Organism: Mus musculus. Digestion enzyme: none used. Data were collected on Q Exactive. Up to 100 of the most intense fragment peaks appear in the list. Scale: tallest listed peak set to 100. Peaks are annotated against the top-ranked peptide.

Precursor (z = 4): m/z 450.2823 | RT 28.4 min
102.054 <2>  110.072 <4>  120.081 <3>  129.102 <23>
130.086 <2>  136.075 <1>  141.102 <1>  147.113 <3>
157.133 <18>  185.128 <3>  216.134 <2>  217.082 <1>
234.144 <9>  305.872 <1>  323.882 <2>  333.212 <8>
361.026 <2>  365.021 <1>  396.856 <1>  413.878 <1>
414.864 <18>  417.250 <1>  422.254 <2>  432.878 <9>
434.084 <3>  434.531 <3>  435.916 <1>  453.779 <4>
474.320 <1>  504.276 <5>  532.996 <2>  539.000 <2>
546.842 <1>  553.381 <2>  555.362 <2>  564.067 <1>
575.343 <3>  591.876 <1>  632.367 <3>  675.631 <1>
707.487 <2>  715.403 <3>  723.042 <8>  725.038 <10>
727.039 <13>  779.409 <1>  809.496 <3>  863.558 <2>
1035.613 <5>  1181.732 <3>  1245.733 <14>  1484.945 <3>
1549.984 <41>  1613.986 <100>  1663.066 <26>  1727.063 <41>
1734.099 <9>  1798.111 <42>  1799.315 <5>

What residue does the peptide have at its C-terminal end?
That is glutamate (E).

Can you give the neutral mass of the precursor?
1797.100 Da, obtained as 4 × (m/z − 1.00728).

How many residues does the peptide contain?
Residue count: 15.

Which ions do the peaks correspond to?
417.250 is y3, 504.276 is y4, 632.367 is y5, 779.409 is y6, 1245.733 is y10, 1613.986 is y13, 1727.063 is y14, 185.128 is b2, 553.381 is b5, 1181.732 is y10-64, 1549.984 is y13-64, 1663.066 is y14-64, 157.133 is a2, 1798.111 is p, 102.054 is imm. E

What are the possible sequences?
{"ALIRVPLKKM(+15.99)KSIRE": 0.99}

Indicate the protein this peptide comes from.
Gastricsin (Pgc, Q9D7R7), residues 17 to 31.

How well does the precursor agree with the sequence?
Against the calculated m/z of 450.2828, the error is -1.2 ppm.